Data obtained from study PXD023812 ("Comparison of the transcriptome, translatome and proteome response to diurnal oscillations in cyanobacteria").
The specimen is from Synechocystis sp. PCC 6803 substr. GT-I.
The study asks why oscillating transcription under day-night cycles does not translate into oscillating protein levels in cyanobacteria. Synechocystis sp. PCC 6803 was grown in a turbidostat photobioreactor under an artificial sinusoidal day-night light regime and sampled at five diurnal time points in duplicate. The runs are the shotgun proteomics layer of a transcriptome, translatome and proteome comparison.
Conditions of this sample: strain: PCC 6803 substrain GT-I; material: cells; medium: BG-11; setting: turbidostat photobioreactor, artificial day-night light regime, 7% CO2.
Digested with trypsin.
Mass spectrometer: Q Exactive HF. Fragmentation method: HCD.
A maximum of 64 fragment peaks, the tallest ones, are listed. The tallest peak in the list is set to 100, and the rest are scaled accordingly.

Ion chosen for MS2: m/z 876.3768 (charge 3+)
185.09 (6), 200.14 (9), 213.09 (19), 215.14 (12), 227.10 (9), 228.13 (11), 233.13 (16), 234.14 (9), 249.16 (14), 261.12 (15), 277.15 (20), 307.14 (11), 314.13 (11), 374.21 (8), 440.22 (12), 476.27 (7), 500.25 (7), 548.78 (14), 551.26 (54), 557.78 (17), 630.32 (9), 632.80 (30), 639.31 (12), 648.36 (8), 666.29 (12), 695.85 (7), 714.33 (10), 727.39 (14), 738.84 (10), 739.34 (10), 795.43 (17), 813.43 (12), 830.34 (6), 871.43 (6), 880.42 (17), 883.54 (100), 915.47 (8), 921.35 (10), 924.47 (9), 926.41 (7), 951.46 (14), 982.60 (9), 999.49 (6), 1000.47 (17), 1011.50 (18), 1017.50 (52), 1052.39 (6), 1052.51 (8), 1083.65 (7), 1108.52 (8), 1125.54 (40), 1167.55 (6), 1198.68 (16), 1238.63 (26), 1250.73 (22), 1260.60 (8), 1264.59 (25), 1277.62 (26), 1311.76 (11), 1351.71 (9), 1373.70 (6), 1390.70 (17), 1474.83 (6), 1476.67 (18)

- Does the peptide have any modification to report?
  Yes, this peptide has carbamidomethylation on C8, deamidation on N14 and carbamidomethylation on C22.

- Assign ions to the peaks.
  y2 +C[+57.0215]K = 307.14, y4 +PF = 551.26, y5 +D = 666.29, y7 +TI = 880.42, y8 +A = 951.46, y9 +T = 1052.51, y10 +N[+0.9840] = 1167.55, y11 +P = 1264.59, y11++ = 632.80, y13 +PD = 1476.67, y13++ = 738.84, b8 = 921.35, b9 +M = 1052.39, PN[+0.9840]T internal = 314.13, y13++ isotope = 739.34

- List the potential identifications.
  AINESDMC[+57.0215]MVPDPN[+0.9840]TATIDPFC[+57.0215]K
Chance of being right: 98%

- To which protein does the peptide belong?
  Glutamine synthetase (glnA, P77961), residues 62 to 84.

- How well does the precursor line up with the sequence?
  Error +1.0 ppm vs. calculated m/z 876.3759.

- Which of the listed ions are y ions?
  y2, y4, y5, y7, y8, y9, y10, y11 and y13.